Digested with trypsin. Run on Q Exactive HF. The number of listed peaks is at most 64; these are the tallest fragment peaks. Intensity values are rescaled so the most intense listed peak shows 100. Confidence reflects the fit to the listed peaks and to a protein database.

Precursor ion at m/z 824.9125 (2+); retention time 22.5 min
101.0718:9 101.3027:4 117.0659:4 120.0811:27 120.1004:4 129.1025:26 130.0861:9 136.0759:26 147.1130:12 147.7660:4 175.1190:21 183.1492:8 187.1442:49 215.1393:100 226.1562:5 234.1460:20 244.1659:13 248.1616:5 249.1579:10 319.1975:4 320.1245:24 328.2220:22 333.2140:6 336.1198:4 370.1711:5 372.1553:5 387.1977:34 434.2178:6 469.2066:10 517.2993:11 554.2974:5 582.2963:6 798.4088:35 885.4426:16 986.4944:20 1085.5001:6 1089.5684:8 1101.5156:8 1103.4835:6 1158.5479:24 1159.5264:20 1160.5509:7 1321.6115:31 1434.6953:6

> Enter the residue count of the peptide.
The peptide has 16 residues.

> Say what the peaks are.
y1 +R at 175.1190 | y3 +PD at 387.1977 | y8 at 798.4088 | y9 +S at 885.4426 | y10 +T at 986.4944 | y11 +D at 1101.5156 | y12 +G at 1158.5479 | y13 +Y at 1321.6115 | y14 +I at 1434.6953 | b2 +TL at 215.1393 | b3 +I at 328.2220 | y3-NH3 at 370.1711 | y9-H2O++ at 434.2178 | a2 at 187.1442 | internal YGD at 336.1198 | imm(Y) at 136.0759

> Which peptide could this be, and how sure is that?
{"TLIYGDTSPASGVPDR": "99%"}

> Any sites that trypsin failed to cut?
No.

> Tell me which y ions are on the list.
y1, y3, y8, y9, y10, y11, y12, y13 and y14.